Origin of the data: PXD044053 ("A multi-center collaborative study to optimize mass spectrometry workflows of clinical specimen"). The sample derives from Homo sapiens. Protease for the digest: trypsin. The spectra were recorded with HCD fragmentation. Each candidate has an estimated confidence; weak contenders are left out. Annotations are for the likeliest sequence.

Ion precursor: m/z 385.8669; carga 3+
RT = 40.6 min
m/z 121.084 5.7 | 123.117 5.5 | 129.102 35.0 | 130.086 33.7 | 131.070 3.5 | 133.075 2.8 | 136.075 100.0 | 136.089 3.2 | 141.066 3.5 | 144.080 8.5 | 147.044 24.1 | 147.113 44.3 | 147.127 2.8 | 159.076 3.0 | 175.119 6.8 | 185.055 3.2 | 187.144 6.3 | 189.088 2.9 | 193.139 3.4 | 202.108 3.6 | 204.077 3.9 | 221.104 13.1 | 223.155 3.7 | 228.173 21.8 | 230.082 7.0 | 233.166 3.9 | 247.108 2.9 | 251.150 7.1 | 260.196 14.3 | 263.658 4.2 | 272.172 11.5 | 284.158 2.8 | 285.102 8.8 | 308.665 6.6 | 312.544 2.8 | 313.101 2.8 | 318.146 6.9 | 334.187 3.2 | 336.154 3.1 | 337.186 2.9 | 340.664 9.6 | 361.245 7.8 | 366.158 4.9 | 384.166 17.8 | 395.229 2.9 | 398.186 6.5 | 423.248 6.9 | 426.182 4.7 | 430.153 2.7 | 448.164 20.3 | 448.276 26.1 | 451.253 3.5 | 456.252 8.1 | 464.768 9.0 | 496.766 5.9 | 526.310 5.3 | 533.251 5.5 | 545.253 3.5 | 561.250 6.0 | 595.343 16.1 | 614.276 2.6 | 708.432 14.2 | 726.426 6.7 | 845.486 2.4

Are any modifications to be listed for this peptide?
Yes, as follows: oxidation on M2.

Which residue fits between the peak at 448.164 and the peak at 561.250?
A gap of 113.086 fits leucine or isoleucine (L/I), residue mass 113.084.

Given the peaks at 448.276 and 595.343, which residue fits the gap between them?
The spacing of 147.067 matches phenylalanine (F), whose residue mass is 147.068.

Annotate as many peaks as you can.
[(129.102, "y1-H2O"), (130.086, "y1-NH3"), (136.075, "imm. Y"), (147.113, "y1"), (189.088, "ST internal"), (223.155, "HL-CO internal"), (247.108, "b2-CH4SO"), (251.150, "HL internal"), (260.196, "y2"), (285.102, "M(+15.99)H internal"), (318.146, "FST-H2O internal"), (336.154, "FST internal"), (361.245, "y3"), (384.166, "b3-CH4SO"), (398.186, "M(+15.99)HL internal"), (423.248, "y7++"), (430.153, "b3-H2O"), (448.164, "b3"), (448.276, "y4"), (464.768, "y8-CH4SO++"), (496.766, "y8++"), (533.251, "a4"), (545.253, "M(+15.99)HLF internal"), (561.250, "b4"), (595.343, "y5"), (708.432, "y6"), (845.486, "y7")]

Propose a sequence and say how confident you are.
YM(+15.99)HLFSTIK
Reliability: almost certain